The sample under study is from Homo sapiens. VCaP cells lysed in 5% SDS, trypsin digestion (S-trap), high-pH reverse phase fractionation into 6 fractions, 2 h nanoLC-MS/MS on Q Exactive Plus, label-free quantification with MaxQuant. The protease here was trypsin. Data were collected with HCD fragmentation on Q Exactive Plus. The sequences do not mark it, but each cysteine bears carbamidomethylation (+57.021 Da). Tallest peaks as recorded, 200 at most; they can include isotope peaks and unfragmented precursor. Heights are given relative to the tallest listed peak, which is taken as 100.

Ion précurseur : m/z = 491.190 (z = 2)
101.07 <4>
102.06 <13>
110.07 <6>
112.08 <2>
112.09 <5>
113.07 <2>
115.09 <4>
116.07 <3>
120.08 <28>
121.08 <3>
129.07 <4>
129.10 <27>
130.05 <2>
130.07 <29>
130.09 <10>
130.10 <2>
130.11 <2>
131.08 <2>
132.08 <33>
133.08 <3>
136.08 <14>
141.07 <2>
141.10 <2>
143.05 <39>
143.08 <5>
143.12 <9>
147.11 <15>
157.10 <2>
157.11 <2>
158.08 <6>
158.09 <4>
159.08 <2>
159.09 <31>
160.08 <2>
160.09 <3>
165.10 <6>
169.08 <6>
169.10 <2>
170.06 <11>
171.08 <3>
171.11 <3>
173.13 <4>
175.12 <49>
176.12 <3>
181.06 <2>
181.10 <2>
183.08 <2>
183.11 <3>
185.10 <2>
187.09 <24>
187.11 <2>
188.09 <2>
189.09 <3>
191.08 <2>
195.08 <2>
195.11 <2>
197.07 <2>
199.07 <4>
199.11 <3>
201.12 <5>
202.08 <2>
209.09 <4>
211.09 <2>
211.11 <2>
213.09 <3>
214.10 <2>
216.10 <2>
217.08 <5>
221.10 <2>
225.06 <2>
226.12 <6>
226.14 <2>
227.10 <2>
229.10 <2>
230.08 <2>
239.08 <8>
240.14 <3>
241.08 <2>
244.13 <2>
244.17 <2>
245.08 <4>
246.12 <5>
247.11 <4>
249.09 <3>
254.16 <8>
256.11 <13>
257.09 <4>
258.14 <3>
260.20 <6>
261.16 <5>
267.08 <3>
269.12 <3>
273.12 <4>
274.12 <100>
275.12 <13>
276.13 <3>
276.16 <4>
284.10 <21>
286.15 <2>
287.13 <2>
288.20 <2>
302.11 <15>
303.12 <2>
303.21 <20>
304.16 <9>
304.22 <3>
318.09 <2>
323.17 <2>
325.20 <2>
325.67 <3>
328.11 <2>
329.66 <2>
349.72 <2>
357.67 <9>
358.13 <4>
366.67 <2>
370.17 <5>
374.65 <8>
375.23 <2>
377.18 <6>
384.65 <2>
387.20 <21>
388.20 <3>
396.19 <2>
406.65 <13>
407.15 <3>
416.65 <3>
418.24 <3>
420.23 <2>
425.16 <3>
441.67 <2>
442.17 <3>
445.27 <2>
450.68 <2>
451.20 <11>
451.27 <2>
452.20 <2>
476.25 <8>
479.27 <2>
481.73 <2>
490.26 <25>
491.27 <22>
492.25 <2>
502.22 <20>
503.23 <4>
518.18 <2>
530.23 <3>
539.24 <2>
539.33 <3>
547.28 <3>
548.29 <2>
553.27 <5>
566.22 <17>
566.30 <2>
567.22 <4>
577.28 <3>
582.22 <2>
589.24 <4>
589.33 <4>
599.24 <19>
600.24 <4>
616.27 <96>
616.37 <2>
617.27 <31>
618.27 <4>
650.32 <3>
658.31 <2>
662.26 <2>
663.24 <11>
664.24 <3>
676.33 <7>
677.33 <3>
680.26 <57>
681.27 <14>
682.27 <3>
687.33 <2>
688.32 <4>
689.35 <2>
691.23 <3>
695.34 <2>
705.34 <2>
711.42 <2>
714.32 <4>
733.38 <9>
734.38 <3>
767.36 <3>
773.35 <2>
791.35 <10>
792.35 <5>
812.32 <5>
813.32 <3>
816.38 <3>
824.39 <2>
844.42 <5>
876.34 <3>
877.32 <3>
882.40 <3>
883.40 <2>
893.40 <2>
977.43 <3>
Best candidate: DWNDM[Oxidation]ER, probability 99%
Modifications: oxidation on M5 | Calculated monoisotopic mass: 980.3658 Da | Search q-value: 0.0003 | Stretches of unproven order: D1-W2
Annotated peaks:
102.06,E immonium
112.09,R-NH3 immonium
157.11,y1-H2O
158.09,y1-NH3
159.09,W immonium
160.09,W immonium isotope
175.12,y1
176.12,y1 isotope
274.12,a2
275.12,a2 isotope
284.10,b2-H2O
286.15,y2-H2O
287.13,y2-NH3
302.11,b2
303.12,b2 isotope
304.16,y2
387.20,y3-CH4SO
388.20,y3-CH4SO isotope
425.16,y6-NH3 2+
451.20,y3
452.20,y3 isotope
502.22,y4-CH4SO
503.23,y4-CH4SO isotope
566.22,y4
567.22,y4 isotope
616.27,y5-CH4SO
617.27,y5-CH4SO isotope
618.27,y5-CH4SO 2nd isotope
662.26,y5-H2O
663.24,y5-NH3
664.24,y5-NH3 isotope
680.26,y5
681.27,y5 isotope
682.27,y5 2nd isotope